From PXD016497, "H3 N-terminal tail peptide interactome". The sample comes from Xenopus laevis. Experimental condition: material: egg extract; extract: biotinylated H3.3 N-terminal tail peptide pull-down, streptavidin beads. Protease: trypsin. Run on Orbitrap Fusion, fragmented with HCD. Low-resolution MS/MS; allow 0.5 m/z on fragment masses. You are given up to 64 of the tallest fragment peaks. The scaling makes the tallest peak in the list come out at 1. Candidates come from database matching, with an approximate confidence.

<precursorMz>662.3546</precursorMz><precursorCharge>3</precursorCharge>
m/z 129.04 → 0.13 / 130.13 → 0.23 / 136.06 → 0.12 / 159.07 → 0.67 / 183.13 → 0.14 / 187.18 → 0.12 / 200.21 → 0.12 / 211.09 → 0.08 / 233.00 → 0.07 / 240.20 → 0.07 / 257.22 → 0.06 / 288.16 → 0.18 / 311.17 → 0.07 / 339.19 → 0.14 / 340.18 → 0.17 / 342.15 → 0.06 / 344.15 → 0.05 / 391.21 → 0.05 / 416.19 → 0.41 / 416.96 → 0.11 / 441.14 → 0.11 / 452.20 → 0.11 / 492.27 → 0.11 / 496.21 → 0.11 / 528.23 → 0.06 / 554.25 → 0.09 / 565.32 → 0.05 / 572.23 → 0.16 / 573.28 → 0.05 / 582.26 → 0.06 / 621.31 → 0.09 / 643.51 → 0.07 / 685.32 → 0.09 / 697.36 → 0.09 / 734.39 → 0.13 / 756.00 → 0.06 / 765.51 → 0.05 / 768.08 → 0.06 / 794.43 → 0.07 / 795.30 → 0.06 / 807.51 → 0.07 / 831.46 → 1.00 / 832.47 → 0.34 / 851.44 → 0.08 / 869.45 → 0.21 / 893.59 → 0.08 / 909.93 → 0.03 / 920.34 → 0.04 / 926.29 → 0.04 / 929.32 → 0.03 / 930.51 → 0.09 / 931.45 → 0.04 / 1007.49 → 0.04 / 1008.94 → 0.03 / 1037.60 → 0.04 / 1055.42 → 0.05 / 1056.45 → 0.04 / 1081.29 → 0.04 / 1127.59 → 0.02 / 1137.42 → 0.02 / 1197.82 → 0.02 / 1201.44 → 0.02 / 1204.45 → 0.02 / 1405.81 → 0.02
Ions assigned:
- 831.46: y7
- 159.07: W immonium
- 416.19: y7++
- 832.47: y7 isotope
- 130.13: y1-NH3
- 869.45: b8
- 339.19: b3-NH3
- 129.04: y1-H2O or b2++
- 734.39: y6
- 452.20: b4-NH3
- 492.27: y4
- 697.36: b6
- 621.31: y5
- 930.51: y8
- 554.25: a5
- 851.44: b8-H2O
- 311.17: y5++
- 794.43: b7-H2O
- 582.26: b5
- 257.22: b2
- 528.23: b9++
- 1055.42: b9
- 391.21: y3
- 565.32: b5-NH3
- 1056.45: b9 isotope
- 931.45: y8 isotope
Best hit: QQVLLDDGWVPLETMIK
Assignment confidence: firm, 99%
Molecular formula: C90H145N21O27S
Calculated mass: 1984.0339 Da
Precursor error: +4.0 ppm
Share of listed intensity explained: 63%
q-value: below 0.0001
Order not fixed by the main ion series: V3-L5, D7-G8, M15-K17